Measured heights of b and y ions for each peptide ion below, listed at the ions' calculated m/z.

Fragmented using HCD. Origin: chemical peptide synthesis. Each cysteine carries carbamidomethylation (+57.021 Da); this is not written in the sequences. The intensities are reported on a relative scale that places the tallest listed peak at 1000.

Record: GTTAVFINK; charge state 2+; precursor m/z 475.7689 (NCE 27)
147.113/89 (y1)
159.076/235 (b2)
260.124/36 (b3)
261.156/367 (y2)
261.158/367 (y4^2)
310.692/68 (y5^2)
331.161/113 (b4)
346.211/26 (y6^2)
374.240/231 (y3)
396.734/136 (y7^2)
430.230/49 (b5)
447.258/10 (y8^2)
521.308/849 (y4)
577.298/16 (b6)
620.377/1000 (y5)
690.382/8 (b7)
691.414/705 (y6)
792.461/653 (y7)

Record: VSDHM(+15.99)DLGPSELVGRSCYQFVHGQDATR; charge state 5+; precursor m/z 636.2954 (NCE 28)
175.119/192 (y1)
187.108/80 (b2)
276.167/34 (y2)
347.204/234 (y3)
351.132/180 (b6^2)
392.688/639 (y7^2)
436.184/40 (b8^2)
439.194/74 (b4)
442.223/103 (y8^2)
462.231/53 (y4)
515.757/90 (y9^2)
528.227/32 (b10^2)
566.270/34 (b16^3)
579.786/44 (y10^2)
586.229/43 (b5)
590.289/109 (y5)
592.748/36 (b11^2)
594.609/393 (y15^3)
627.632/667 (y16^3)
647.311/769 (y6)
661.318/56 (y11^2)
665.327/663 (y17^3)
698.824/30 (b13^2)
701.256/417 (b6)
708.341/486 (y18^3)
737.352/1000 (y19^3)
769.703/544 (y20^3)
784.370/793 (y7)
784.849/30 (y13^2)
788.710/540 (y21^3)
814.340/203 (b7)
826.405/63 (y22^3)
862.900/33 (y14^2)
863.393/29 (b23^3)
871.361/572 (b8)
883.438/161 (y8)
891.410/103 (y15^2)
940.945/74 (y16^2)
997.487/64 (y17^2)
1030.506/96 (y9)
1062.008/29 (y18^2)
1105.524/42 (y19^2)
1158.565/33 (y10)
1182.561/40 (y21^2)

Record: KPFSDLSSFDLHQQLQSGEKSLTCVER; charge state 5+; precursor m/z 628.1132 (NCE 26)
175.119/59 (y1)
202.119/10 (y3^2)
226.155/45 (b2)
282.134/36 (y4^2)
288.145/21 (b5^2)
304.162/51 (y2)
332.658/33 (y5^2)
344.687/36 (b6^2)
373.223/23 (b3)
388.203/113 (b7^2)
389.200/12 (y6^2)
403.230/83 (y3)
422.543/22 (y11^3)
431.719/13 (b8^2)
432.716/9 (y7^2)
460.255/26 (b4)
465.230/42 (y12^3)
496.763/71 (y8^2)
501.581/12 (b13^3)
502.924/19 (y13^3)
505.253/9 (b9^2)
544.267/39 (b14^3)
561.285/63 (y9^2)
562.767/36 (b10^2)
563.261/130 (y4)
575.282/663 (b5)
581.962/20 (b15^3)
588.297/13 (y15^3)
589.795/206 (y10^2)
633.311/1000 (y11^2)
633.983/95 (y16^3)
653.658/14 (b17^3)
664.308/93 (y5)
671.678/172 (y17^3)
687.838/26 (b12^2)
688.366/595 (b6)
697.341/345 (y12^2)
710.020/400 (y18^3)
751.867/40 (b13^2)
753.883/62 (y13^2)
758.378/57 (b20^3)
759.043/497 (y19^3)
775.398/169 (b7)
777.392/61 (y6)
787.389/21 (b21^3)
788.053/621 (y20^3)
815.897/304 (b14^2)
817.064/398 (y21^3)
817.912/36 (y14^2)
862.430/91 (b8)
864.424/115 (y7)
872.439/108 (b15^2)
881.941/50 (y15^2)
936.468/23 (b16^2)
950.471/32 (y16^2)
992.519/15 (y8)
1124.526/17 (b10)

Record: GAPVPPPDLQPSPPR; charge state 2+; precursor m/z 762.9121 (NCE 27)
175.119/2 (y1)
226.119/122 (b3)
325.187/84 (b4)
369.224/8 (y3)
422.240/22 (b5)
503.769/18 (y9^2)
519.293/4 (b6)
552.296/73 (y10^2)
553.309/25 (y5)
600.822/1000 (y11^2)
681.368/8 (y6)
698.883/23 (y13^2)
794.452/21 (y7)
909.479/3 (y8)
972.515/4 (b10)
1006.532/31 (y9)
1103.584/69 (y10)
1200.637/397 (y11)
1299.706/4 (y12)

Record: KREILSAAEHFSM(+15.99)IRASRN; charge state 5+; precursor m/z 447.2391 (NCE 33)
133.061/82 (y1)
207.627/65 (b3^2)
264.169/74 (b4^2)
285.203/28 (b2)
289.162/38 (y2)
320.711/70 (b5^2)
358.712/41 (y6^2)
364.227/46 (b6^2)
376.194/49 (y3)
379.212/53 (b10^3)
399.745/53 (b7^2)
412.208/517 (y10^3)
414.246/206 (b3)
432.229/37 (y7^2)
447.231/453 (y4)
455.223/109 (y11^3)
475.745/427 (y8^2)
478.902/385 (y12^3)
499.785/65 (b9^2)
502.581/369 (y13^3)
527.330/233 (b4)
531.591/732 (y14^3)
549.280/1000 (y9^2)
568.315/68 (b10^2)
569.286/139 (y15^3)
617.809/433 (y10^2)
640.414/50 (b5)
682.330/198 (y11^2)
717.849/176 (y12^2)
796.884/35 (y14^2)

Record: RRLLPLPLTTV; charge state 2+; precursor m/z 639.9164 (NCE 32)
219.134/1000 (y2)
375.261/283 (b6^2)
423.787/453 (b7^2)
480.329/676 (b8^2)
530.318/669 (y5)
530.853/986 (b9^2)
581.377/712 (b10^2)
749.514/481 (b6)
959.651/273 (b8)

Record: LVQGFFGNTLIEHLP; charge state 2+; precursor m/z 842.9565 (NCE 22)
116.071/27 (y1)
213.160/142 (b2)
229.155/46 (y2)
341.218/297 (b3)
366.214/71 (y3)
398.240/117 (b4)
495.256/141 (y4)
545.308/237 (b5)
608.340/165 (y5)
672.851/9 (y12^2)
692.377/171 (b6)
721.424/79 (y6)
728.883/262 (b13^2)
736.880/1000 (y13^2)
749.398/26 (b7)
785.425/719 (b14^2)
786.414/73 (y14^2)
822.472/57 (y7)
863.441/37 (b8)
936.515/58 (y8)
964.489/35 (b9)
993.536/353 (y9)
1077.573/59 (b10)
1140.605/378 (y10)
1190.657/52 (b11)
1287.673/85 (y11)
1319.699/20 (b12)
1344.695/286 (y12)
1456.758/33 (b13)
1472.753/43 (y13)

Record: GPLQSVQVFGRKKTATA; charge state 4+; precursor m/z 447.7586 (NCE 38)
155.081/1000 (b2)
191.103/668 (y2)
262.140/48 (y3)
268.166/464 (b3)
396.224/421 (b4)
416.754/115 (y8^2)
483.256/461 (b5)
490.288/956 (y9^2)
491.282/343 (y5)
539.822/857 (y10^2)
545.318/79 (y15^3)
582.325/160 (b6)
603.851/466 (y11^2)
619.377/65 (y6)
653.385/41 (y12^2)
832.500/282 (y8)
979.568/486 (y9)
1078.637/69 (y10)

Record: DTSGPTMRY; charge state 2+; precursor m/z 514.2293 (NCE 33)
182.081/27 (y1)
217.082/218 (b2)
304.114/6 (b3)
334.165/415 (y5^2)
338.182/68 (y2)
361.135/11 (b4)
362.676/33 (y6^2)
406.192/13 (y7^2)
469.223/119 (y3)
570.270/188 (y4)
667.323/574 (y5)
724.345/662 (y6)
811.377/1000 (y7)
846.377/9 (b8)

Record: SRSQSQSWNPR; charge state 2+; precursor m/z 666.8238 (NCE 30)
175.119/192 (y1)
244.140/259 (b2)
272.172/587 (y2)
331.172/100 (b3)
386.215/168 (y3)
546.263/59 (b5)
572.294/156 (y4)
659.326/347 (y5)
674.322/156 (b6)
761.354/159 (b7)
787.385/220 (y6)
874.417/339 (y7)
947.433/212 (b8)
1002.475/189 (y8)
1061.476/1000 (b9)
1089.507/682 (y9)
1158.529/140 (b10)

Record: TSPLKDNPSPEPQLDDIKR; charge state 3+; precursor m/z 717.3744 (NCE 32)
175.119/126 (y1)
189.087/316 (b2)
286.140/24 (b3)
303.214/31 (y2)
399.224/20 (b4)
416.298/112 (y3)
444.251/23 (y7^2)
492.777/1000 (y8^2)
531.325/126 (y4)
557.299/24 (y9^2)
605.825/241 (y10^2)
642.346/38 (b6)
646.352/155 (y5)
649.341/45 (y11^2)
697.867/46 (y12^2)
754.889/29 (y13^2)
756.389/183 (b7)
759.436/244 (y6)
812.402/38 (y14^2)
853.441/17 (b8)
876.450/100 (y15^2)
887.495/83 (y7)
932.992/53 (y16^2)
940.473/115 (b9)
981.518/300 (y17^2)
984.547/953 (y8)
1113.590/87 (y9)
1166.569/113 (b11)
1210.643/543 (y10)
1297.675/26 (y11)
1394.727/24 (y12)
1508.770/20 (y13)

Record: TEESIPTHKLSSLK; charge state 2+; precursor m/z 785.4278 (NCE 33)
147.113/58 (y1)
231.098/415 (b2)
260.197/29 (y2)
347.229/25 (y3)
360.140/156 (b3)
406.753/20 (y7^2)
434.261/56 (y4)
447.172/243 (b4)
505.803/149 (y9^2)
547.345/51 (y5)
560.256/16 (b5)
562.345/27 (y10^2)
605.861/23 (y11^2)
670.383/78 (y12^2)
675.440/67 (y6)
812.499/78 (y7)
913.547/53 (y8)
1010.599/1000 (y9)
1023.511/17 (b9)
1123.683/41 (y10)
1210.715/61 (y11)
1339.758/78 (y12)
1423.743/18 (b13)